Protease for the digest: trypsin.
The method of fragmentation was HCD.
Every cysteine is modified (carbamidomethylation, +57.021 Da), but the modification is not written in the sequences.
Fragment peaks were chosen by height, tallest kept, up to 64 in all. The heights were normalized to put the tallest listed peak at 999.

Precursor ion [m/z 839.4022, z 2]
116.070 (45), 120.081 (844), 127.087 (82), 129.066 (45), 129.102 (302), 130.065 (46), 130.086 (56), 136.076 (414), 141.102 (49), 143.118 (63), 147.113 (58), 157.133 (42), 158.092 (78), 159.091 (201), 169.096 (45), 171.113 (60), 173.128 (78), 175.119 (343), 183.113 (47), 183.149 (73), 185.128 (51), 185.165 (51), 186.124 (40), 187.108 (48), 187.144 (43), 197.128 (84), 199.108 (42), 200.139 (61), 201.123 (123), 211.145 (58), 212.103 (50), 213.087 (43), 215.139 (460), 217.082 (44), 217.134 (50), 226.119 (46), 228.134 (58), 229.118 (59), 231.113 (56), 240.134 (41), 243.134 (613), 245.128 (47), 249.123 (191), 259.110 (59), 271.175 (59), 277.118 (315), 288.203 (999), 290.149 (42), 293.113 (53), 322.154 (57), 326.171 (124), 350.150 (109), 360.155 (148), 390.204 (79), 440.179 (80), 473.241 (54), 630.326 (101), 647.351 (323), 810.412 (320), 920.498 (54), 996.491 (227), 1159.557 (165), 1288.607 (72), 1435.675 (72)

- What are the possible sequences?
  LEFEYWYPFDLR
Assignment confidence: 0.99
Other possibilities: n/a

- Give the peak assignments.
  120.08 immonium F, 136.08 immonium Y, 158.09 y1-NH3, 159.09 immonium W, 175.12 y1, 201.12 int(DL-CO), 215.14 a2, 217.13 int(PF-CO), 229.12 int(DL), 243.13 b2, 245.13 int(PF), 249.12 int(EF-CO), 259.11 int(EF-H2O), 271.18 y2-NH3, 277.12 int(EF), 288.20 y2, 293.11 int(EY), 322.15 int(YW-CO), 350.15 int(YW), 360.16 int(PFD), 390.20 b3, 440.18 int(FEY), 473.24 int(PFDL), 630.33 y5-NH3, 647.35 y5, 810.41 y6, 996.49 y7, 1159.56 y8, 1288.61 y9, 1435.68 y10

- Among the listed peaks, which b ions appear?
  b2 and b3.

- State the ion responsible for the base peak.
  For m/z 288.203, the assignment is y2: the last 2 residues (LR), charge 1+.

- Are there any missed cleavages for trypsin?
  No missed cleavages.

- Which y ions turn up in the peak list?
  y1, y2, y5, y6, y7, y8, y9 and y10.